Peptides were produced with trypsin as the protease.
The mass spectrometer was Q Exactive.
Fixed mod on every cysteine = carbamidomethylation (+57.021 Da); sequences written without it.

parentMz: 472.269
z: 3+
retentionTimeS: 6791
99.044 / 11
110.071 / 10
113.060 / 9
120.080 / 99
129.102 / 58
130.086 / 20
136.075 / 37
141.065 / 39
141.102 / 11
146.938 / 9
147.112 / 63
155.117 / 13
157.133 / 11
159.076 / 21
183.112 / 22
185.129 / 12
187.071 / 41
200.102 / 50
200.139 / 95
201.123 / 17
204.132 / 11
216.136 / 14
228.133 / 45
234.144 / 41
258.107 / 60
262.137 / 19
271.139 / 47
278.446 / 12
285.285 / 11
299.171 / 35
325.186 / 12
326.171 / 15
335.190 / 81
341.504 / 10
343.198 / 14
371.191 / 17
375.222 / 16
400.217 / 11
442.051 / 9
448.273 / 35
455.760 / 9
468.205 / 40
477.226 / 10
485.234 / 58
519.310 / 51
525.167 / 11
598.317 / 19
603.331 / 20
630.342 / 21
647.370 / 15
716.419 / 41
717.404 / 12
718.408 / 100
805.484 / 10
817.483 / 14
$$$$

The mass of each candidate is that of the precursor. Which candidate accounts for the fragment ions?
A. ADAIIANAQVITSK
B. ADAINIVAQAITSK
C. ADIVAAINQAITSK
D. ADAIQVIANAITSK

B.

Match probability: 99%
Interpreted peaks: 718.408 [y7], 200.139 [int IN-CO], 335.190 [y3], 147.112 [y1], 258.107 [b3], 485.234 [b5], 129.102 [y1-H2O], 519.310 [y5], 200.102 [int AQ], 271.139 [int AQA], 228.133 [int IN], 187.071 [b2], 234.144 [y2], 468.205 [b5-NH3], 299.171 [int AIN], 448.273 [y4], 630.342 [y6-NH3], 159.076 [a2], 130.086 [y1-NH3], 598.317 [b6], 371.191 [b4], 647.370 [y6], 343.198 [a4], 216.136 [y2-H2O], 185.129 [int AI], 157.133 [int AI-CO]